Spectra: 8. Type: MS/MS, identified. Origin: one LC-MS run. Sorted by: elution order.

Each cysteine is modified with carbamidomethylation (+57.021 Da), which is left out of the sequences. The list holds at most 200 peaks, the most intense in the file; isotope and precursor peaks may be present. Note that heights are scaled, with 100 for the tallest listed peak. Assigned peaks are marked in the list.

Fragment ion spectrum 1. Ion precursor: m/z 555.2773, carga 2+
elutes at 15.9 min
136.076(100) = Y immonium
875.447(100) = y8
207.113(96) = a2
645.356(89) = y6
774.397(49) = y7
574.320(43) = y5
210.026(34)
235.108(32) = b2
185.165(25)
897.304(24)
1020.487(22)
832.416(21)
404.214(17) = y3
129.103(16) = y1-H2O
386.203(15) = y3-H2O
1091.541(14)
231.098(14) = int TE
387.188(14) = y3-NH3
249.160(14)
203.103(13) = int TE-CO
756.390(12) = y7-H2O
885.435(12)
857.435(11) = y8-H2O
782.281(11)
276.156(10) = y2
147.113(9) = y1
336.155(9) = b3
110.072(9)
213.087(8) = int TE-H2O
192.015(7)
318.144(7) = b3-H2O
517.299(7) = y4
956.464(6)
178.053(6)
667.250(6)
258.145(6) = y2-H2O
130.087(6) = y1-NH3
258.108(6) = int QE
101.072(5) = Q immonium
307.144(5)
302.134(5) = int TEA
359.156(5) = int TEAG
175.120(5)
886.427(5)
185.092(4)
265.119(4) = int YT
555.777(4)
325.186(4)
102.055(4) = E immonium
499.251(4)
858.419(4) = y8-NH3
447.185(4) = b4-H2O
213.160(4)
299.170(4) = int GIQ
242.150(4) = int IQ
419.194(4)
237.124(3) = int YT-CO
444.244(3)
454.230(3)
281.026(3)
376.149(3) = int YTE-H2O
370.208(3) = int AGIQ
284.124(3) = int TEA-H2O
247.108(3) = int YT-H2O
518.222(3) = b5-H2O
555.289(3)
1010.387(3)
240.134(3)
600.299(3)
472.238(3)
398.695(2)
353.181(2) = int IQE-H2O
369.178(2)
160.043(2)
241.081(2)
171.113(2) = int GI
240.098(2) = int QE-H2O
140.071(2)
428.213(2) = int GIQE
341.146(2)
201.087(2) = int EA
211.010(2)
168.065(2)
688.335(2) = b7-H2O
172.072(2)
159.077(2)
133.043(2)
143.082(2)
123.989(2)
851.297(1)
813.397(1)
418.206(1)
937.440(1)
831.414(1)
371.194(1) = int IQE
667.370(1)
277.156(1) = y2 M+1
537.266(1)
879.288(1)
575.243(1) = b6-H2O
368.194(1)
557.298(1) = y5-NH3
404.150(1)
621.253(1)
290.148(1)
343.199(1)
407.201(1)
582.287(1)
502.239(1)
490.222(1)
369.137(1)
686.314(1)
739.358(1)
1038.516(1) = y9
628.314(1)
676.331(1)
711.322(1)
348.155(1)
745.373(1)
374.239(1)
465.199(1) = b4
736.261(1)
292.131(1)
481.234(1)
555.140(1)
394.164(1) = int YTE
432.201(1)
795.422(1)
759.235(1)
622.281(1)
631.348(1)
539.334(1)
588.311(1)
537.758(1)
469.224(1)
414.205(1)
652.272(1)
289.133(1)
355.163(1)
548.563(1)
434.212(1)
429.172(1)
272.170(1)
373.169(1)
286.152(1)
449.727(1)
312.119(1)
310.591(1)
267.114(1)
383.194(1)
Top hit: AYTEAGIQEK - 99%
Elemental formula: C48H76N12O18
Error: -0.0 ppm
Residues whose order the peaks leave open: none

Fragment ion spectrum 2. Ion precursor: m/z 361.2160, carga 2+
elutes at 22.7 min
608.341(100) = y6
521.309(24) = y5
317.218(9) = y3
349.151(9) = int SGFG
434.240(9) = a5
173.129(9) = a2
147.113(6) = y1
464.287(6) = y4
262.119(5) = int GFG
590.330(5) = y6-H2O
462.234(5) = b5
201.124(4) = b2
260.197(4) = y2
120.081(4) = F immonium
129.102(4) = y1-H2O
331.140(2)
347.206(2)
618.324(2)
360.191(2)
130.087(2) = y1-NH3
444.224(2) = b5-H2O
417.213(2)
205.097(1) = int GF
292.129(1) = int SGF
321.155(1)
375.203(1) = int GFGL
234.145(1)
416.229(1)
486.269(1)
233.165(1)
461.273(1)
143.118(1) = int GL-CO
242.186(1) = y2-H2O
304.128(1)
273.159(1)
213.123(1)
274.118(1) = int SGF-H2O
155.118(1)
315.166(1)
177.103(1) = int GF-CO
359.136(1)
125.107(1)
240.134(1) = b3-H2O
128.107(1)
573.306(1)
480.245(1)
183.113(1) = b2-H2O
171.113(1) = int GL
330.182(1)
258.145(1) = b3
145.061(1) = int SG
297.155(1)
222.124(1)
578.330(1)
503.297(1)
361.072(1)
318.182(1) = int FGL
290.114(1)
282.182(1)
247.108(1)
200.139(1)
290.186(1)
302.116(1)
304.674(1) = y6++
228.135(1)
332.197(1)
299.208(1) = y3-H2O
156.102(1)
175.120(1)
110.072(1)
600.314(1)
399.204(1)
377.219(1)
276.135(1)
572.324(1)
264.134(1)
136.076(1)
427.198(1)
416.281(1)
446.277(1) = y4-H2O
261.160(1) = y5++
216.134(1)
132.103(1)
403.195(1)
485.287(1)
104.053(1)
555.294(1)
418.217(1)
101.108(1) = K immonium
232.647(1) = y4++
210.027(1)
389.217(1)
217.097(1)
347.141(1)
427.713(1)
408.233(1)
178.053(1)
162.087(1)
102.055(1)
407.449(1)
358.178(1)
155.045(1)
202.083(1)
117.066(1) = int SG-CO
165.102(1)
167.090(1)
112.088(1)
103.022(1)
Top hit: ISGFGLK - 99%
Elemental formula: C34H56N8O9
Error: +0.6 ppm
Residues whose order the peaks leave open: none

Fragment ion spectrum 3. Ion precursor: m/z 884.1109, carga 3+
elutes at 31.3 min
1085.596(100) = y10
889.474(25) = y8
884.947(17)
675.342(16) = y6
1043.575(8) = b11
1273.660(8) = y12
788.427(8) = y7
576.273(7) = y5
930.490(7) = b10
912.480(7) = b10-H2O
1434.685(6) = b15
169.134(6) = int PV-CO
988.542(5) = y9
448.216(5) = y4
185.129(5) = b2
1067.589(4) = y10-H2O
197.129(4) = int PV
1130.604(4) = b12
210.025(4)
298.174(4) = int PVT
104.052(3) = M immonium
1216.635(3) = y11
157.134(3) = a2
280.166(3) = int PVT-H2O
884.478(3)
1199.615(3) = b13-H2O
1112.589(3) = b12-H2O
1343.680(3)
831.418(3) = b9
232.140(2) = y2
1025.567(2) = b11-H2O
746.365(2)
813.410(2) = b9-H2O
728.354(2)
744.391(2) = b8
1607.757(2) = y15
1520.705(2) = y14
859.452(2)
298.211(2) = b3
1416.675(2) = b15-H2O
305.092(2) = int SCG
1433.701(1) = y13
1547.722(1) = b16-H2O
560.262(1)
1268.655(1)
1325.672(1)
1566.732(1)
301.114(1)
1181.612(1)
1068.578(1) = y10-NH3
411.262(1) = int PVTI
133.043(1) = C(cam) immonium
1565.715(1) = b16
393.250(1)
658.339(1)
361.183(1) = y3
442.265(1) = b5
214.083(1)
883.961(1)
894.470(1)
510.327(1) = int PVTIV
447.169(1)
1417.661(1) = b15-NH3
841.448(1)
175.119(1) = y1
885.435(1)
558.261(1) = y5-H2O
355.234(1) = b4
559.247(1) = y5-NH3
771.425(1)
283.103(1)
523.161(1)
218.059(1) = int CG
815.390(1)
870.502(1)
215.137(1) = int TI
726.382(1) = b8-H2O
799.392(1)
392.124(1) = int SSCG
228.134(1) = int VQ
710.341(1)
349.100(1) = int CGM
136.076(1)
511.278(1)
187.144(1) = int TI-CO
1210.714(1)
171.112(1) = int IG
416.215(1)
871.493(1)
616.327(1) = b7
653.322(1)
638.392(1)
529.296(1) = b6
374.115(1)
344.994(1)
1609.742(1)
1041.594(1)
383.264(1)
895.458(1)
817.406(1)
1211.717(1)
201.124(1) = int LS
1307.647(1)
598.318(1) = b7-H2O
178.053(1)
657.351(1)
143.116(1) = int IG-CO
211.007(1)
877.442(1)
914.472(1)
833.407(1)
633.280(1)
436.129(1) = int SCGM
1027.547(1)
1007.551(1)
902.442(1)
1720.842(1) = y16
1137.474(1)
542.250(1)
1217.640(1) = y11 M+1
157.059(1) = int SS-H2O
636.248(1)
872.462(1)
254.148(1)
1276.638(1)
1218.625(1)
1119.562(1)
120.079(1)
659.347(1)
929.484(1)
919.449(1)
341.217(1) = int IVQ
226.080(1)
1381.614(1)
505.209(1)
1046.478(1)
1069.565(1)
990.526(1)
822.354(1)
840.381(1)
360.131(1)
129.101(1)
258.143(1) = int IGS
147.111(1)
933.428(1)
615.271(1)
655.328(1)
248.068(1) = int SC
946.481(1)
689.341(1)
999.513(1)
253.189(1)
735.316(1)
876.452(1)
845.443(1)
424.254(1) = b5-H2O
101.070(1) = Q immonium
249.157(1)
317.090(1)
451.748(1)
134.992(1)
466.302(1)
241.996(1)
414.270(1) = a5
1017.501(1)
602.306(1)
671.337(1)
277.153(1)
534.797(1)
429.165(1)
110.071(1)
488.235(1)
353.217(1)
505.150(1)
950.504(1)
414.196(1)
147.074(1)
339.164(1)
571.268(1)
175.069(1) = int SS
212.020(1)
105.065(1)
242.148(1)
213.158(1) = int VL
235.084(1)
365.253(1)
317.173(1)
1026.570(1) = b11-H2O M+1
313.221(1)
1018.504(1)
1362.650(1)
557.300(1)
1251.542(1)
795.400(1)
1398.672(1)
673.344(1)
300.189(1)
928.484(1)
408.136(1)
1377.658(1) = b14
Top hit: AIIGSSSQSVLSSCGMPVTIVQSEGR - 99%
Elemental formula: C109H188N32O40S2
Error: +0.3 ppm
Residues whose order the peaks leave open: A1-I2

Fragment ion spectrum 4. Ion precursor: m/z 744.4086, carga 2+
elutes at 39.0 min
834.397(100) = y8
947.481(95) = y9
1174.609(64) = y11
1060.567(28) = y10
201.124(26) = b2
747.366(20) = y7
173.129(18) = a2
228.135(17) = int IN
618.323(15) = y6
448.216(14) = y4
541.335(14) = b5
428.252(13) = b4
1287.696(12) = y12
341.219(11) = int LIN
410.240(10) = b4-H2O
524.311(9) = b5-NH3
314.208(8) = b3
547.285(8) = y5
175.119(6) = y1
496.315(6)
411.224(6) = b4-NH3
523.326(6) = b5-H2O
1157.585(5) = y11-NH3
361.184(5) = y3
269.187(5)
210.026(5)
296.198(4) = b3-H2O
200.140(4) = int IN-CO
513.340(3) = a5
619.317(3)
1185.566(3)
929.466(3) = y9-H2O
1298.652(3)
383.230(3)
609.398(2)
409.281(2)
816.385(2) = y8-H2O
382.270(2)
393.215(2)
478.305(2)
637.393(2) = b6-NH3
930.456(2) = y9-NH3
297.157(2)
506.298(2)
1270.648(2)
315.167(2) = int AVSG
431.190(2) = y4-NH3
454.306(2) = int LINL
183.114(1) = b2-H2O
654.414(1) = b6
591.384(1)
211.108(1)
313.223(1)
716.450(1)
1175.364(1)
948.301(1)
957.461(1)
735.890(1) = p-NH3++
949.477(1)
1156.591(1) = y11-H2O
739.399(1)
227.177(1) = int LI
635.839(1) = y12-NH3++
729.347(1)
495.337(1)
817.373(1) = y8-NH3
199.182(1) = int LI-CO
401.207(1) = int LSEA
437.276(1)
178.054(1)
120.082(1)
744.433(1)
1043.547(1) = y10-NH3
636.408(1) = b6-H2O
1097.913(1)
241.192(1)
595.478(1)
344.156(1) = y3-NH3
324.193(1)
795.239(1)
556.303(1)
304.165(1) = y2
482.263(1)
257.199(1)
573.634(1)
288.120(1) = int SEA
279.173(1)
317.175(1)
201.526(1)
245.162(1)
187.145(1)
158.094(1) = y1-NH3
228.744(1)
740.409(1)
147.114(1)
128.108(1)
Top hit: SLINLLSEAVSGER - 99%
Elemental formula: C63H110N18O23
Error: +2.4 ppm
Residues whose order the peaks leave open: S1-L2

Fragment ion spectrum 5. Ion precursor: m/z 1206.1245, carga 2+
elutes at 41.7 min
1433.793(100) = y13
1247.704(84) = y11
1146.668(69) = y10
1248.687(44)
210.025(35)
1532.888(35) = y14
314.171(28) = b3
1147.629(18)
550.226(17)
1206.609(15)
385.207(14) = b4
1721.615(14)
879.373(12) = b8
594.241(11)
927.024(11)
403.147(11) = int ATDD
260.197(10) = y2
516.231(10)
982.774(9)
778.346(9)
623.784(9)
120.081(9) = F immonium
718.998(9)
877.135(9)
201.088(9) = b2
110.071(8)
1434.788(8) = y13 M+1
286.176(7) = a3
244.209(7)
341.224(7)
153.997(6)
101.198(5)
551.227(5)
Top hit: AELATDDYVSVTPIMEGFVILK - 90%
Elemental formula: C110H175N23O35S
Error: +0.1 ppm
Residues whose order the peaks leave open: A1-E2, T5-Y8, S10-V11, P13-I20, L21-K22

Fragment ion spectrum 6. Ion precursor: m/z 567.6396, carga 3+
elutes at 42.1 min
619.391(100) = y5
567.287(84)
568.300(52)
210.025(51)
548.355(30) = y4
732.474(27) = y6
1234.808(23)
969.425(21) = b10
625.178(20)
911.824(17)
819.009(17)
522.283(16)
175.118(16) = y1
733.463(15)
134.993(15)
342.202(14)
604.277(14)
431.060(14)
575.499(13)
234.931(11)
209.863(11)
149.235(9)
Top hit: MASPPDEGALIAFLLR - 90%
Elemental formula: C77H125N19O22S
Error: +0.1 ppm
Residues whose order the peaks leave open: M1-L10, F13-L15

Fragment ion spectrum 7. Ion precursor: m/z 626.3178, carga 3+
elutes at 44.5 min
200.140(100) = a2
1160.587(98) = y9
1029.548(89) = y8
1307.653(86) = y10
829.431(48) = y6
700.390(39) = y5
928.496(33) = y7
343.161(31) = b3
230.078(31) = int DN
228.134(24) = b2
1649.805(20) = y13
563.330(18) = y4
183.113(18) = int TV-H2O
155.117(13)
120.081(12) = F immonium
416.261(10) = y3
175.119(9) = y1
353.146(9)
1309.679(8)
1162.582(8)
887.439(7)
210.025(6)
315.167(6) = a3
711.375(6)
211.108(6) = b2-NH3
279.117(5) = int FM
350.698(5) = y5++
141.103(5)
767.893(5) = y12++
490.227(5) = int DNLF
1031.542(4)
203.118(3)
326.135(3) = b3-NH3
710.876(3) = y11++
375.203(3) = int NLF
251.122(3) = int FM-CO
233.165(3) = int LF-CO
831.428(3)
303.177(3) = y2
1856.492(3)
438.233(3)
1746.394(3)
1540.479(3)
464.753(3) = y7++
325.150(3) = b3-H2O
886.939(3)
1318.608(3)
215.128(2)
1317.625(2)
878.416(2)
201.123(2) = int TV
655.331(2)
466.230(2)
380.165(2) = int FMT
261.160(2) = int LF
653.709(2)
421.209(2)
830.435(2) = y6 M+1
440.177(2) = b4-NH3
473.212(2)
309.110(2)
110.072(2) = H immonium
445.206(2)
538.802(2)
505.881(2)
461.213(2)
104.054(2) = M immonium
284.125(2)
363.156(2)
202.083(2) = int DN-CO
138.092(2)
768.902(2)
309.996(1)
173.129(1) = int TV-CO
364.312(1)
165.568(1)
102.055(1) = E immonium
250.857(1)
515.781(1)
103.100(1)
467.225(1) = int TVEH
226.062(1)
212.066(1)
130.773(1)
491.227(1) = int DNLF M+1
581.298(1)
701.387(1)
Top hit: NLDNLFMTVEHFLQR - 99%
Elemental formula: C84H129N23O24S
Error: +0.8 ppm
Residues whose order the peaks leave open: N1-L2

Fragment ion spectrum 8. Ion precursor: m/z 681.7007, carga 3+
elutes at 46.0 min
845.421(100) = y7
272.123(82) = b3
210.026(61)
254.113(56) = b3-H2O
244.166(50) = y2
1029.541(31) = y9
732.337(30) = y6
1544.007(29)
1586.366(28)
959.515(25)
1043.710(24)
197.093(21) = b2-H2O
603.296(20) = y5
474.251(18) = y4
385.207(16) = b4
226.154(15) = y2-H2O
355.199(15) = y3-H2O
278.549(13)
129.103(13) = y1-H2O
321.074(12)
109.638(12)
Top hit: [+42.0106]-ATGLTSASGLLALLEETEPK - 90%
Elemental formula: C89H151N21O33
Error: +1.0 ppm
Residues whose order the peaks leave open: A1-G3, T5-L11, A12-L13, T17-E18, P19-K20

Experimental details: The biological material was derived from Acanthamoeba castellanii str. Neff. Sample details: strain: Neff; material: purified mature cyst walls. Proteins were subjected to digestion with trypsin.